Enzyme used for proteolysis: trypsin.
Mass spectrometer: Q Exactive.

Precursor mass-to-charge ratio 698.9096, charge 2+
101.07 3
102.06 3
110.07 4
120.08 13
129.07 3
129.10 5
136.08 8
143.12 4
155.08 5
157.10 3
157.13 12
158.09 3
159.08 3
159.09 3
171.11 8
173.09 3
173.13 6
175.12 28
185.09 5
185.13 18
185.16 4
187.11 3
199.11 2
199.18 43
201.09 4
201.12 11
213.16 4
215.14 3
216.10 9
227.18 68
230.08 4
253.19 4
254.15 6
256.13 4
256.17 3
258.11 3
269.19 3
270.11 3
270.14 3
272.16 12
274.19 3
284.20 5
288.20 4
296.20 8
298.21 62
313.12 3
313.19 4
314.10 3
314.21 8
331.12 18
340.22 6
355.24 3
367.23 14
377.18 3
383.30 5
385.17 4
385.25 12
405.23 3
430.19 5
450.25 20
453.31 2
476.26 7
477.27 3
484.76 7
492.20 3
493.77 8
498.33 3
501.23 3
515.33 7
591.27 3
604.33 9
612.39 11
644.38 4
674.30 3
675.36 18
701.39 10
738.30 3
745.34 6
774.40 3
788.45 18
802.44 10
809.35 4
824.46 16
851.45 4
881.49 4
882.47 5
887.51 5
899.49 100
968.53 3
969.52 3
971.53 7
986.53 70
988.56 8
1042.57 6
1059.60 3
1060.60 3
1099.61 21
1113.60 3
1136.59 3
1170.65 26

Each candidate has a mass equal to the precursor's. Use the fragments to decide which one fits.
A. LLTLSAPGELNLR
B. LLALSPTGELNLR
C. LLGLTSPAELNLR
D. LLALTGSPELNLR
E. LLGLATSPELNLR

Answer: B (LLALSPTGELNLR). For the b and y ions, the match counts are 7 for A, 14 for B, 10 for C, 10 for D and 7 for E.

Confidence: 99%
Ion assignments: 175.12 is y1+, 288.20 is y2+, 515.33 is y4+, 701.39 is y6+, 802.44 is y7+, 899.49 is y8+, 450.25 is y8++, 986.53 is y9+, 493.77 is y9++, 1099.61 is y10+, 1170.65 is y11+, 227.18 is b2+, 298.21 is b3+, 498.33 is b5+, 158.09 is y1-NH3+, 881.49 is y8-H2O+, 882.47 is y8-NH3+, 484.76 is y9-H2O++, 199.18 is a2+, 157.10 is internal SP-CO, 157.13 is internal LA-CO, 159.08 is internal TG, 171.11 is internal PT-CO, 173.13 is internal LS-CO, 185.09 is internal SP, 185.13 is internal LA, 199.11 is internal PT, 201.12 is internal LS, 254.15 is internal ALS-H2O, 256.13 is internal PTG, 272.16 is internal ALS, 385.17 is internal PTGE, 385.25 is internal LALS, 102.06 is immonium E
Probably mixed in: TNDVAGDGTTTATVLAQAMVR, 3+, precursor 698.02. Ions: 216.10 is b2+, 274.19 is y2+, 331.12 is b3+, 405.23 is y3+, 430.19 is b4+, 476.26 is y4+, 501.23 is b5+, 604.33 is y5+, 675.36 is y6+, 788.45 is y7+, 887.51 is y8+, 988.56 is y9+, 1059.60 is y10+